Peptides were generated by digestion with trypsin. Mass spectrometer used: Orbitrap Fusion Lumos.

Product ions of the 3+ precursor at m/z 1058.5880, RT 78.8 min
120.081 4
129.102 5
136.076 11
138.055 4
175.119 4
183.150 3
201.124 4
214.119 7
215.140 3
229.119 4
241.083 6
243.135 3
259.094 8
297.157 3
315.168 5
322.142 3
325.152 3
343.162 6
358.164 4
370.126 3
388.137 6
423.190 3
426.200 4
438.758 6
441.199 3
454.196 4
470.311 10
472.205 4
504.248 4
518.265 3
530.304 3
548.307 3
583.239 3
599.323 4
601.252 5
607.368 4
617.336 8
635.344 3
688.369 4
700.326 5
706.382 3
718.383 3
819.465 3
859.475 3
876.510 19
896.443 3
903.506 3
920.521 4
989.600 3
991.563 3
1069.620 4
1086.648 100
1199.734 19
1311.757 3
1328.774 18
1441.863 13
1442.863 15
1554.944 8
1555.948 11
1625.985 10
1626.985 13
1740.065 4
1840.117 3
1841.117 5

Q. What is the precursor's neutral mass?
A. 3172.742 Da, the result of (m/z minus 1.00728) times 3.

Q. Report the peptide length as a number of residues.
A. 30 residues.

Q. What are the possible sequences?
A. GGVEEEVTLSAYVTIALLEIPLPATHPVVR
Match probability: 99%

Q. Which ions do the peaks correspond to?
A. 175.119 is y1 | 470.311 is y4 | 607.368 is y5 | 876.510 is y8 | 438.758 is y8^2+ | 989.600 is y9 | 1086.648 is y10 | 1199.734 is y11 | 1328.774 is y12 | 1441.863 is y13 | 1554.944 is y14 | 1625.985 is y15 | 1840.117 is y17 | 214.119 is b3 | 343.162 is b4 | 472.205 is b5 | 601.252 is b6 | 700.326 is b7 | 859.475 is y8-17 | 1069.620 is y10-17 | 1311.757 is y12-17 | 325.152 is b4-18 | 454.196 is b5-18 | 583.239 is b6-18 | 896.443 is b9-18 | 315.168 is a4 | 201.124 is VT internal | 215.140 is TL internal | 229.119 is VE internal | 241.083 is EE-18 internal | 243.135 is LE internal | 259.094 is EE internal | 322.142 is SAY internal | 358.164 is VEE internal | 370.126 is EEE-18 internal | 388.137 is EEE internal | 136.076 is Imm-Y | 1442.863 is y13 isotope | 1555.948 is y14 isotope | 1626.985 is y15 isotope | 1841.117 is y17 isotope

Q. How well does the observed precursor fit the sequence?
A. Using the theoretical m/z of 1058.5867, one obtains an error of +1.2 ppm.

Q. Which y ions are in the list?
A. y1, y4, y5, y8, y9, y10, y11, y12, y13, y14, y15 and y17.

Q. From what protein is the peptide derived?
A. Alpha-2-macroglobulin (LOC113922167, A0A6J2D0A8), residues 1094 to 1123.

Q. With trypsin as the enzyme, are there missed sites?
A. None.